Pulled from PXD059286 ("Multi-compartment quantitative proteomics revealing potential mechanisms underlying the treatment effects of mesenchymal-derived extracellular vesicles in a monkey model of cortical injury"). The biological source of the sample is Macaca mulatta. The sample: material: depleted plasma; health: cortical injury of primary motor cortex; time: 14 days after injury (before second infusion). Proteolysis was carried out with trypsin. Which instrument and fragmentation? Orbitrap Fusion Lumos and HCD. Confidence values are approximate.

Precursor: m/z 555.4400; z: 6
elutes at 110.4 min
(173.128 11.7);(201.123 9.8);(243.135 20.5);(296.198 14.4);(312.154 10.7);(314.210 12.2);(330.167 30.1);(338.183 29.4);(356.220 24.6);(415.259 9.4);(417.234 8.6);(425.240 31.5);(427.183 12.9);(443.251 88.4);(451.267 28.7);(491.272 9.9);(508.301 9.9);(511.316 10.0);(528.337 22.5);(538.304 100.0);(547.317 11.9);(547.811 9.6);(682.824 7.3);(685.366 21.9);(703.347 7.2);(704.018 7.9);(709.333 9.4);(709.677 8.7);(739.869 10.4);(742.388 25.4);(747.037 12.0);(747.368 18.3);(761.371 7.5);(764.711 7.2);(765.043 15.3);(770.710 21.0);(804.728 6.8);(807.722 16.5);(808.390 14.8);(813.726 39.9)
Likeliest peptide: TDTSHHDQDHPTLNKITPSLAEFGFSLYR (prob. 90%)
Precursor mass error: +0.2 ppm; Share of listed intensity explained: 40%; Cleavages seen: 9 of 28; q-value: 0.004; Observed mass: 3326.596 Da; Residues whose order the peaks leave open: T1-S19, Y28-R29
Ions assigned: 338.18 y2; 451.27 y3; 538.30 y4; 685.37 y5; 742.39 y6; 709.33 b19(3+); 747.04 b20(3+); 770.71 b21(3+); 813.73 b22(3+); 747.37 b20(3+) iso1